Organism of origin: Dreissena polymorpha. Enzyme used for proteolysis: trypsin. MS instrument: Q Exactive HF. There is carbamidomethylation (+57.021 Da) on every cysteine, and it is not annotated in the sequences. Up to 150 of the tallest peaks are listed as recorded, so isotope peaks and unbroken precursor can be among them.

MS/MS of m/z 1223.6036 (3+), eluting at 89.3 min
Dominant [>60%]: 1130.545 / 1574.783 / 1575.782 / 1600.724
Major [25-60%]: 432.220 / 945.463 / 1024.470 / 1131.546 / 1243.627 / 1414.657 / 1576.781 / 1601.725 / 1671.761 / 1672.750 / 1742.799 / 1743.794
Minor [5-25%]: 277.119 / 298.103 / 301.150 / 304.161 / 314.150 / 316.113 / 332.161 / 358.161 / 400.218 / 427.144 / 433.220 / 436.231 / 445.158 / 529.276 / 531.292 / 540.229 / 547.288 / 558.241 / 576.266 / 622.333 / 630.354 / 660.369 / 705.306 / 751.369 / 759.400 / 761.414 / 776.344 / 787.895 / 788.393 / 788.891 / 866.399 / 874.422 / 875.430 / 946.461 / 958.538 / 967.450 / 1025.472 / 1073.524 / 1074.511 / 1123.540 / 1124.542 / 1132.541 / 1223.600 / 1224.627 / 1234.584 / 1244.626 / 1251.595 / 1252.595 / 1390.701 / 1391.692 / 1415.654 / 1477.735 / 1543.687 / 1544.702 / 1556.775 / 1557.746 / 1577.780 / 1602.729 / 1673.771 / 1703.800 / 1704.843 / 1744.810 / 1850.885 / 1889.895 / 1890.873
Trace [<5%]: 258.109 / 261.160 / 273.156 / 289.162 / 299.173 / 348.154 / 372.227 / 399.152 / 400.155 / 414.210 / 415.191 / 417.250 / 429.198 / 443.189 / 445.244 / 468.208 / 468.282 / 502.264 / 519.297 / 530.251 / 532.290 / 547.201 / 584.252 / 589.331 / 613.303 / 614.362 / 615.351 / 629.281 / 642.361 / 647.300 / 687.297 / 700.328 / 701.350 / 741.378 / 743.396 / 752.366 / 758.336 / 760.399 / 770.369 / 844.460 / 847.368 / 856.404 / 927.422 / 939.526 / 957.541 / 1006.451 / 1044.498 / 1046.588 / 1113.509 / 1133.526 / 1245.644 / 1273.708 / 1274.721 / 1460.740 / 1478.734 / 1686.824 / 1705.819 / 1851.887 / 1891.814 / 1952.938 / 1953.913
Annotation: 1574.78 y14+, 1130.55 y10+, 1575.78 y14+ isotope, 1131.55 y10+ isotope, 1576.78 y14+ 2nd isotope, 1243.63 y11+, 945.46 y8+, 432.22 y3+, 531.29 y4+, 759.40 y6+, 874.42 y7+, 1244.63 y11+ isotope, 787.90 y14++, 630.35 y5+, 1703.80 y15+, 1073.52 y9+, 332.16 int(PSF), 1132.54 y10+ 2nd isotope, 788.39 y14++ isotope, 946.46 y8+ isotope, 660.37 b7+, 400.22 b5+, 1223.60 precursor+++, 547.29 b6+, 304.16 y2+, 529.28 b6-H2O+, 1557.75 y14-NH3+, 277.12 int(FE), 788.89 y14++ 2nd isotope, 301.15 b4+, 314.15 int(PSF-H2O), 875.43 y7+ isotope, 1850.89 y16+, 1577.78 y14+ 3rd isotope, 761.41 b8+, 1390.70 y12+, 1477.74 y13+, 433.22 y3+ isotope, 1556.78 y14-H2O+, 445.24 int(PSFL), 1274.72 b13+ isotope, 760.40 y6+ isotope, 429.20 y7-NH3++, 502.26 int(PSFLG), 372.23 a5+, 1478.73 y13+ isotope, 1273.71 b13+, 1851.89 y16+ isotope, 642.36 b7-H2O+, 844.46 b9-H2O+, 1046.59 b11+, 273.16 a4+, 743.40 b8-H2O+, 1113.51 y10-NH3+, 261.16 int(FI), 258.11 int(QE), 856.40 y7-H2O+, 741.38 y6-H2O+, 957.54 b10-H2O+, 299.17 int(LAN), 414.21 y3-H2O+, 613.30 y11-H2O++, 415.19 y3-NH3+
Interpretation: ATGAVFITTLANLEGEETFEPSFLGQADEVVQER, probability 99%
Share of listed intensity explained: 51%; Backbone bonds with an ion: 22 of 33; Protein match: T-complex protein 1 subunit alpha (DPMN_102628, A0A9D4LJC9); Residues: 325-358; Protein's organism: Dreissena polymorpha; Order not shown by the fragments: A1-A4, T9-A11, N12-L13, E14-T18, E33-R34
Another precursor seems to contribute: EADELFAAGEYQVGTDESVFNR [z=2] - 289.16 y2+, 316.11 b3+, 436.23 y3+, 445.16 b4+, 558.24 b5+, 622.33 y5+, 705.31 b6+, 751.37 y6+, 776.34 b7+, 866.40 y7+, 967.45 y8+, 1024.47 y9+, 1123.54 y10+, 1251.60 y11+, 1414.66 y12+, 1600.72 y14+, 1671.76 y15+, 1742.80 y16+